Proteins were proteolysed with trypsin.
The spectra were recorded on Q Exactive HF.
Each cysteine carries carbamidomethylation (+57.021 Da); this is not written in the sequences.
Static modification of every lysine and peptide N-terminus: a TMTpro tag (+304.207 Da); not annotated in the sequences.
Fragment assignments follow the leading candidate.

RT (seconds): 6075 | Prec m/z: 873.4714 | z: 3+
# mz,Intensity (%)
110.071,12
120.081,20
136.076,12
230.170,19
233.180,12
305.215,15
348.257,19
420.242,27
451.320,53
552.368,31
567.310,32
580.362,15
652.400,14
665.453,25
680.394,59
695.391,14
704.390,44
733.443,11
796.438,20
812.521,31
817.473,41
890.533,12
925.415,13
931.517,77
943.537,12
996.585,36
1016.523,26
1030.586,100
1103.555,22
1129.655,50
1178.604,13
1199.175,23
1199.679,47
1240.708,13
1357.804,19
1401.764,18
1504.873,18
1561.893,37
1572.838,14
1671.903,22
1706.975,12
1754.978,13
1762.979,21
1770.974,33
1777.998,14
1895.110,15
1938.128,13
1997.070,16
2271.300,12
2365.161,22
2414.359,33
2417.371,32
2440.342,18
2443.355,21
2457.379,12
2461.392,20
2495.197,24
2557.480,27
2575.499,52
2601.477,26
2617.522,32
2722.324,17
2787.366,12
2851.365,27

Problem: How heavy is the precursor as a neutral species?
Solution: Taking the proton mass 1.00728 off the m/z and then multiplying by 3 gives 2617.392 Da.

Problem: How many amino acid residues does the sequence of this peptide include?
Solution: Length: 19 residues.

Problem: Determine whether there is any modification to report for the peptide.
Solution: The answer is no.

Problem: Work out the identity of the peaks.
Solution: b7 (1030.586), b6 (931.517), y1 (451.320), b8 (1129.655), b4 (704.390), b5 (817.473), y6 (1016.523), y7 (1103.555), y4 (796.438), y2 (580.362), cleaved tag (305.215), y3 (695.391), immonium Y (136.076)

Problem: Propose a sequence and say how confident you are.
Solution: GDLNLNVVAMALSGYTDEK (98%)

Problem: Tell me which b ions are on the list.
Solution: b4, b5, b6, b7 and b8.

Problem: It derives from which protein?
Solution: Meiosis regulator for oocyte development (Mios, D3Z9C0), residues 551 to 569 (not unique: other genes encoding it, 1).

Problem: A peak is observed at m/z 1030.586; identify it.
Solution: The ion at m/z 1030.586 is b7, corresponding to the first 7 residues (GDLNLNV), charge 1+.

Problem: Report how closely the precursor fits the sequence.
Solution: Calc. m/z 873.4712, error +0.2 ppm.